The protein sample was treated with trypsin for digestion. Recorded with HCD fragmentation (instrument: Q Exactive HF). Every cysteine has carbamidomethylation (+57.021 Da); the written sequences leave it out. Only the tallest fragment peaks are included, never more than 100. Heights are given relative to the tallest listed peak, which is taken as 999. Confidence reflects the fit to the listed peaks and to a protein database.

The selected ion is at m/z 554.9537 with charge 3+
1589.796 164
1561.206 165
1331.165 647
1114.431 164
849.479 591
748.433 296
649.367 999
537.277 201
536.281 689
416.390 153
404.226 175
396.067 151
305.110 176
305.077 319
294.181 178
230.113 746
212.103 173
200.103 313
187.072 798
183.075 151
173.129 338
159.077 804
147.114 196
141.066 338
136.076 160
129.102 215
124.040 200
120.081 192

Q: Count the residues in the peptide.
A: Number of residues: 15.

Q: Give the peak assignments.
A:
y1 147.114
y2 294.181
y4 536.281
y5 649.367
y6 748.433
y7 849.479
b2 187.072
y1-H2O 129.102
y3-H2O 404.226
a2 159.077
internal QA 200.103
internal TQ-H2O 212.103
internal TQ 230.113
immonium F 120.081

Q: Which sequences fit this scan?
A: GETQAQAQTVLNQFK
Confidence in the match: 0.99

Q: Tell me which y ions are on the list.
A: y1, y2, y4, y5, y6 and y7.

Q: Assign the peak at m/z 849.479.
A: m/z 849.479 is due to y7, that is, the last 7 residues (TVLNQFK), charge 1+.

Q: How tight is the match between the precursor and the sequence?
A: Theory gives m/z 554.9530; the error is then +1.2 ppm.

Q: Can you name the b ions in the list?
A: b2.